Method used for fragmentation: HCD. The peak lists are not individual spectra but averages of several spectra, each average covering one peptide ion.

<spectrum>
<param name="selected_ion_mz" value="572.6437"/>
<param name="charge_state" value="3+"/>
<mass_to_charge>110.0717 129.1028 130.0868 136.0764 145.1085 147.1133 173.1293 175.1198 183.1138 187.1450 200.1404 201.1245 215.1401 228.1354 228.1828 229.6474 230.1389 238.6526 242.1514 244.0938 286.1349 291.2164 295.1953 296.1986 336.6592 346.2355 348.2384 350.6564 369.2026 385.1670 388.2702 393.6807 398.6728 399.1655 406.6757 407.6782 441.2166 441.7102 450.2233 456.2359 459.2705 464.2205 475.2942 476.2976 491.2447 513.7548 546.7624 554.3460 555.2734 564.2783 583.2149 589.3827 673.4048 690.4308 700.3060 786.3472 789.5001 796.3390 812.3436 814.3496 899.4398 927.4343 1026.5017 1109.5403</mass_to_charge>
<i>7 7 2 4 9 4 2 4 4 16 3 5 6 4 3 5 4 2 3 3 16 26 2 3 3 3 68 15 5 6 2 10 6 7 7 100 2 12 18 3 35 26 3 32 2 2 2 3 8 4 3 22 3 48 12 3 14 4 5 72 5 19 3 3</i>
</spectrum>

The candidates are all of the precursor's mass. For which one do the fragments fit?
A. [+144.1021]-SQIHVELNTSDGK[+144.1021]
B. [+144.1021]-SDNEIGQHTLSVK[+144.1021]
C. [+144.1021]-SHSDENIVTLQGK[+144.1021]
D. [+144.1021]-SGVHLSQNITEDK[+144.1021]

[+144.1021]-SHSDENIVTLQGK[+144.1021], listed as C.

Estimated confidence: very high, 99%
What each peak is:
immonium H	110.0717
tag ion	145.1085
internal-VT-CO	173.1293
internal-VT-H2O	183.1138
internal-TL-CO	187.1450
internal-NI-CO	200.1404
internal-VT	201.1245
internal-TL	215.1401
internal-NI	228.1354
y3-NH3^2+	230.1389
y3^2+	238.6526
internal-LQ	242.1514
internal-EN	244.0938
b4^2+	286.1349
y1	291.2164
y4^2+	295.1953
y2	348.2384
b5^2+	350.6564
b2	369.2026
b6-H2O^2+	398.6728
b6-NH3^2+	399.1655
b6^2+	407.6782
b3	456.2359
y3-NH3	459.2705
b7^2+	464.2205
y3	476.2976
b8^2+	513.7548
b9-H2O^2+	555.2734
b9^2+	564.2783
y4	589.3827
y5-NH3	673.4048
y5	690.4308
b5	700.3060
a6	786.3472
y6	789.5001
b6-H2O	796.3390
b6	814.3496
a7	899.4398
b7	927.4343
b8	1026.5017
b9-H2O	1109.5403